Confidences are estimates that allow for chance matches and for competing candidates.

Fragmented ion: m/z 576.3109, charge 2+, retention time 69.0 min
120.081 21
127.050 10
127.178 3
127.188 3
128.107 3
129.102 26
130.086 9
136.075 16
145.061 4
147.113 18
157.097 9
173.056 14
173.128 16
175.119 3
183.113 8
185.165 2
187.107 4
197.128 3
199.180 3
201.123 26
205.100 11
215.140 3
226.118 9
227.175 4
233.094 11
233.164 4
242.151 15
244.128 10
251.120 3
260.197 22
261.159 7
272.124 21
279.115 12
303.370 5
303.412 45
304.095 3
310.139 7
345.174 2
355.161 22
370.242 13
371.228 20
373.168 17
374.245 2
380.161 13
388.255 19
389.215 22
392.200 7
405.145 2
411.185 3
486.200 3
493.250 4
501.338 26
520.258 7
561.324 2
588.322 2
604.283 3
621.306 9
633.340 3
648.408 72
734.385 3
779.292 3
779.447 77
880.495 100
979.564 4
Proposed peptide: GDVTMFLQLK, probability 0.99
Modifications: none | Molecular formula: C52H86N12O15S | Calculated monoisotopic mass: 1150.6056 Da | Mass error: +1.4 ppm | Matched intensity: 80% | Precursor neutral mass: 1150.607 Da
Marked peaks:
immonium F: 120.08
y1-H2O: 129.10
y1-NH3: 130.09
a2: 145.06
y1: 147.11
b2: 173.06
int. VT-CO: 173.13
int. VT-H2O: 183.11
int. VT: 201.12
int. TM-CO: 205.10
int. TM: 233.09
int. FL-CO: 233.16
int. LQ: 242.15
a3: 244.13
int. MF-CO: 251.12
y2: 260.20
int. FL: 261.16
b3: 272.12
int. MF: 279.12
a4: 345.17
b4-H2O: 355.16
y3-H2O: 370.24
y3-NH3: 371.23
b4: 373.17
int. TMF: 380.16
y3: 388.26
int. FLQ: 389.22
int. MFL: 392.20
b5-H2O: 486.20
int. TMFL: 493.25
y4: 501.34
int. MFLQ: 520.26
y5: 648.41
y6: 779.45
y7: 880.50
y8: 979.56

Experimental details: The proteins were cleaved with trypsin. Tandem mass spectra were obtained by HCD.